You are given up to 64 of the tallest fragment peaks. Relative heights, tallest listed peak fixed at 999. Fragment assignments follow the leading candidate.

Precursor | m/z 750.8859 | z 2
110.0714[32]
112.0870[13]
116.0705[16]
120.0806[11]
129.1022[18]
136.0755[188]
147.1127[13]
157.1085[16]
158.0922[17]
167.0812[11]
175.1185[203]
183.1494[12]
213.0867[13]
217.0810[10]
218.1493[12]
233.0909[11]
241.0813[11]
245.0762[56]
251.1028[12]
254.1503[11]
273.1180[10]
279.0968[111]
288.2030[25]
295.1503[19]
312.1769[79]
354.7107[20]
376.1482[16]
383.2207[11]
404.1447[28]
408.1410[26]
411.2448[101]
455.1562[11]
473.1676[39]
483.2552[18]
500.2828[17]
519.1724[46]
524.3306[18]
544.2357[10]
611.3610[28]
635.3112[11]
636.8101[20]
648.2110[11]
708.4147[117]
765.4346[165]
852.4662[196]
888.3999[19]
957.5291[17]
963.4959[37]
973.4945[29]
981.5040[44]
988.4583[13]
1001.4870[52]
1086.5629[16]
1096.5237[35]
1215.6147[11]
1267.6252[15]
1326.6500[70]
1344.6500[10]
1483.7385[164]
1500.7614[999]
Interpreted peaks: 112.0870 [imm R-NH3], 157.1085 [y1-H2O], 158.0922 [y1-NH3], 175.1185 [y1], 273.1180 [y2-NH3], 483.2552 [y4-NH3], 500.2828 [y4], 544.2357 [b4], 888.3999 [b8], 957.5291 [y9], 973.4945 [a9], 1001.4870 [b9], 1086.5629 [y10], 1215.6147 [y11], 1326.6500 [b12], 1344.6500 [y12], 1500.7614 [precursor]
Top hit: REEESSGLLPIDR
Confidence: 90%
Molecular formula: C62H105N19O24; Theoretical neutral mass: 1499.7580 Da; Explained intensity: 45%; Backbone bonds with an ion: 7 of 12; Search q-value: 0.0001; Observed mass: 1499.757 Da; Order taken from the database: S5-L8, P10-D12

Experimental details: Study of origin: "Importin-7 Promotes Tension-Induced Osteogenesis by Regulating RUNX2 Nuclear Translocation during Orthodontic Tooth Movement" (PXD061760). Material from Rattus norvegicus was analysed. Sample details: material: bone marrow mesenchymal stem cells (lysate); pull-down: IgG control; extract: immunoprecipitate. Protease used: trypsin. The experiment used Q Exactive as its mass spectrometer. Processing: isotope clusters collapsed and converted to charge 1; other peaks left as measured.